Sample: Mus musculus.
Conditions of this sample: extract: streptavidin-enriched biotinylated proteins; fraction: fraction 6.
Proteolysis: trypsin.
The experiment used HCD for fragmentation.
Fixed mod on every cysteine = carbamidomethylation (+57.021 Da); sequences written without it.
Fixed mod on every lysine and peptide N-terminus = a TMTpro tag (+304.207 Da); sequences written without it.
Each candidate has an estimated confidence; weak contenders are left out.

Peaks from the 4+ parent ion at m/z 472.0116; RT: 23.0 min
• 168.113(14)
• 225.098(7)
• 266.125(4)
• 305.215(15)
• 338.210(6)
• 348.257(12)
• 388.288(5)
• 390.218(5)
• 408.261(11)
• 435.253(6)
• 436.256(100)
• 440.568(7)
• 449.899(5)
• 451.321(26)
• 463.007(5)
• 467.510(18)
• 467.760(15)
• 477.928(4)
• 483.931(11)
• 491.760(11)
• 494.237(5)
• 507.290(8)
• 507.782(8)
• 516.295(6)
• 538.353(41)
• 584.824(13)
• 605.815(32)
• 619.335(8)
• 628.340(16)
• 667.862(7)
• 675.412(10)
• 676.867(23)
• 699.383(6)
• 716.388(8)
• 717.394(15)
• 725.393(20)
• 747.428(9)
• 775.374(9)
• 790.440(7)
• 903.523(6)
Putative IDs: {"MPPSHQLDHSK": 0.99}
Molecular formula: C70[13C]14H135N19[15N]4O23S
Calculated mass: 1884.0173 Da
Cleavages seen: 10 of 10
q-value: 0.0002
Source protein: Rho GTPase-activating protein 1 (Arhgap1, Q5FWK3)
Protein positions: 93-103
Order not fixed by the main ion series: none
Labelled peaks:
b1: 436.256
y2: 538.353
b8^2: 605.815
y1: 451.321
y9^2: 676.867
y10^2: 725.393
precursor-H2O^4: 467.510
y8^2: 628.340
precursor-NH3^4: 467.760
intact tag: 305.215
b4: 717.394
y7^2: 584.824
b6^2: 491.760
a1: 408.261
y10^3: 483.931
y3: 675.412
y6-H2O^2: 507.290
y8-H2O^2: 619.335
y6-NH3^2: 507.782
y10-H2O^2: 716.388
y4: 790.440
y9-H2O^2: 667.862
internal SH: 225.098
y5: 903.523
y6^2: 516.295
b4-H2O: 699.383
y3^2: 338.210
b9^3: 449.899
y7^3: 390.218
internal HQLD: 494.237
internal HQ: 266.125